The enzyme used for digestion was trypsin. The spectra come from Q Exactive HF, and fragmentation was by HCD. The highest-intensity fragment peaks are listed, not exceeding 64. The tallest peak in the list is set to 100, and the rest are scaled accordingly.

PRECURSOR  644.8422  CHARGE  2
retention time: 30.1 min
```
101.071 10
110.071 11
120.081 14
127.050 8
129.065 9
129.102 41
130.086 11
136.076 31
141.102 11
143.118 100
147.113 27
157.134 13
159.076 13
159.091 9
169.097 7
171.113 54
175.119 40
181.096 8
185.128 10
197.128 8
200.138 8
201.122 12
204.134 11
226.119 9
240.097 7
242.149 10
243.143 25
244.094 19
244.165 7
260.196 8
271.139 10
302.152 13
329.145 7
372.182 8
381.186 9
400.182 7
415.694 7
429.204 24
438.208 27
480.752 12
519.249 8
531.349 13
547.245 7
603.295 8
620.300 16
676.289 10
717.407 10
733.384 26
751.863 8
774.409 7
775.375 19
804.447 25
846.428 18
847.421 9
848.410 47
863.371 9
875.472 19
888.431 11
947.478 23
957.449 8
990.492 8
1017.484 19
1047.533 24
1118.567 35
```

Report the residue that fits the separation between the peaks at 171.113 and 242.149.
Difference 71.036, in line with alanine (A) (residue mass 71.037).

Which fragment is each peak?
147.113: y1+ | 260.196: y2+ | 531.349: y5+ | 717.407: y6+ | 804.447: y7+ | 875.472: y8+ | 990.492: y9+ | 1047.533: y10+ | 1118.567: y11+ | 171.113: b2+ | 242.149: b3+ | 129.102: y1-H2O+ | 130.086: y1-NH3+ | 143.118: a2+ | 244.094: int(AGD)

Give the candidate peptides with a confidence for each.
AVAGDASE[+57.0215]SALLK (very likely)

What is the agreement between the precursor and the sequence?
Calculation gives m/z 644.8408, hence an error of +2.2 ppm.

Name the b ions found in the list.
b2 and b3.

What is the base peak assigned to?
m/z 143.118 represents a2+, namely the first 2 residues (AV), charge 1+, minus CO.

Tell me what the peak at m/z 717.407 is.
The ion y6+ accounts for m/z 717.407: the last 6 residues (ESALLK), charge 1+.